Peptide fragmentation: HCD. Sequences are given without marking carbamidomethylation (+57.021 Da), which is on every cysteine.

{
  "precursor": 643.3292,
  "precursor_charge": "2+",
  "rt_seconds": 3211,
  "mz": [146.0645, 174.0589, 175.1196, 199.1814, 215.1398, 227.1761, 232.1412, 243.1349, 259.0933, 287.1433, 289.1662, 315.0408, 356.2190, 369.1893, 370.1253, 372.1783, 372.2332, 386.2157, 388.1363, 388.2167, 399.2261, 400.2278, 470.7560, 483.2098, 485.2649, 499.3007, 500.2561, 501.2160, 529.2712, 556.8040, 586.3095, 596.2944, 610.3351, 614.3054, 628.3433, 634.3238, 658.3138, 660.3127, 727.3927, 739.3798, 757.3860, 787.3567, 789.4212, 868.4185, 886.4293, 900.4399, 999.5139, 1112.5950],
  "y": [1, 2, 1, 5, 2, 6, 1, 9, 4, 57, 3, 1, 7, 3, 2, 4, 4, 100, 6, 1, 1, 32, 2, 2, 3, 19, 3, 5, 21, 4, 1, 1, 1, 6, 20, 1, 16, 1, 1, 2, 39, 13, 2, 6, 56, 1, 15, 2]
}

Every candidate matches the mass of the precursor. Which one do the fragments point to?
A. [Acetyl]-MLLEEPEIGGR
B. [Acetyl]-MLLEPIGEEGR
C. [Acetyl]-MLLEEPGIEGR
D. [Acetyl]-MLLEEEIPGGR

Option D. Matched b and y ions by option: 15 for A, 12 for B, 14 for C and 19 for D.

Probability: 99%
Peak identities: 146.0645 is a1+ | 174.0589 is b1+ | 175.1196 is y1+ | 199.1814 is internal LL-CO | 215.1398 is internal LE-CO | 227.1761 is internal LL | 232.1412 is y2+ | 243.1349 is internal LE | 259.0933 is internal EE | 287.1433 is b2+ | 289.1662 is y3+ | 356.2190 is internal LLE | 369.1893 is y4-NH3+ | 370.1253 is internal EEE-H2O | 372.1783 is internal LEE | 372.2332 is a3+ | 386.2157 is y4+ | 388.1363 is internal EEE | 400.2278 is b3+ | 485.2649 is internal LLEE | 499.3007 is y5+ | 500.2561 is y9++ | 529.2712 is b4+ | 556.8040 is y10++ | 610.3351 is y6-H2O+ | 628.3433 is y6+ | 634.3238 is precursor-H2O++ | 658.3138 is b5+ | 739.3798 is y7-H2O+ | 757.3860 is y7+ | 787.3567 is b6+ | 868.4185 is y8-H2O+ | 886.4293 is y8+ | 900.4399 is b7+ | 999.5139 is y9+ | 1112.5950 is y10+